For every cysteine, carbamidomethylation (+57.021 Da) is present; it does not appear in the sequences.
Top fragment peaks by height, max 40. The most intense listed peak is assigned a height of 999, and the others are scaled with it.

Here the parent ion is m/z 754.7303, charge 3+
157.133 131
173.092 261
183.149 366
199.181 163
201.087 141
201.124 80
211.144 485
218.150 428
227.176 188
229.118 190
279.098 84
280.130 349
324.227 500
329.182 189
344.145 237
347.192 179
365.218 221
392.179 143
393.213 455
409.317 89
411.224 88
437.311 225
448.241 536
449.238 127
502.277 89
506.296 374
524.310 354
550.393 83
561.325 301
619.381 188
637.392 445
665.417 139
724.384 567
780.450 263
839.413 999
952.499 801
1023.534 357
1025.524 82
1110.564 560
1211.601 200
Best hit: EAPLLILDDATSALDYLTEAK
Estimated confidence: firm, 99%
Precursor mass error: +0.5 ppm | Intensity explained: 88% | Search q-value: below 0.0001 | Species: Streptococcus mutans | Stretches of unproven order: E1-A2, P3-L4, L7-T11, A20-K21
Assigned peaks: a2 = 173.092 | internal-PL-CO = 183.149 | internal-LL-CO = 199.181 | b2 = 201.087 | y2-NH3 = 201.124 | internal-PL = 211.144 | y2 = 218.150 | internal-LL = 227.176 | internal-LD = 229.118 | internal-DY = 279.098 | b3-H2O = 280.130 | internal-PLL = 324.227 | y3-H2O = 329.182 | internal-LDD = 344.145 | y3 = 347.192 | internal-LDY = 392.179 | b4-H2O = 393.213 | b4 = 411.224 | internal-PLLI = 437.311 | y4 = 448.241 | b5-H2O = 506.296 | b5 = 524.310 | internal-PLLIL = 550.393 | y5 = 561.325 | b6-H2O = 619.381 | b6 = 637.392 | y6 = 724.384 | y7 = 839.413 | y8 = 952.499 | y9 = 1023.534 | y10 = 1110.564

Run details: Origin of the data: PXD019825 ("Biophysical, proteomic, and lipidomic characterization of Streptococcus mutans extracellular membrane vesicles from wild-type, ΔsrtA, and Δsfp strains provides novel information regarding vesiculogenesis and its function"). The sample was taken from Streptococcus mutans serotype C. Recorded for this sample: material: cytoplasmic membrane; medium: Terleckyj defined medium; genotype: srtA deletion. Enzyme used for proteolysis: trypsin. Spectrometer: Q Exactive HF.